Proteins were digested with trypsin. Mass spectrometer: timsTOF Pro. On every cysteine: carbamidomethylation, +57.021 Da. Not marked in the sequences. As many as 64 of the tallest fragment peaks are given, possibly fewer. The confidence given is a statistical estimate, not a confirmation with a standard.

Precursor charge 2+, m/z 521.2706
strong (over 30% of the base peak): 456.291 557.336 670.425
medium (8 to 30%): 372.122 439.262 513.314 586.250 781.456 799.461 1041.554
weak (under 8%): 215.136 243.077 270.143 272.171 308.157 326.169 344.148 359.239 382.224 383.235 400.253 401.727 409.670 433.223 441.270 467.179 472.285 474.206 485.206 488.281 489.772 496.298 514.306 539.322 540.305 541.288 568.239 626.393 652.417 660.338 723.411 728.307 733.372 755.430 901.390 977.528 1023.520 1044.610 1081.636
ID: (-17.03)-QMEITPAIR - very high, 99%
Modified residues: cyclisation to pyroglutamate on the N-terminus
Chemical formula: C45H76N12O14S
Calculated monoisotopic mass: 1040.5325 Da
Precursor mass error: -5.6 ppm
Matched intensity: 82%
Bond coverage: 5 of 8
Observed mass: 1040.527 Da
Marked peaks: 215.14 (int(IT)), 243.08 (b(2)+), 270.14 (int(TPA)), 359.24 (y(3)+), 372.12 (b(3)+), 439.26 (y(4)-NH3+), 456.29 (y(4)+), 485.21 (b(4)+), 539.32 (y(5)-H2O+), 540.31 (y(5)-NH3+), 557.34 (y(5)+), 568.24 (b(5)-H2O+), 586.25 (b(5)+), 652.42 (y(6)-H2O+), 670.43 (y(6)+), 781.46 (y(7)-H2O+), 799.46 (y(7)+)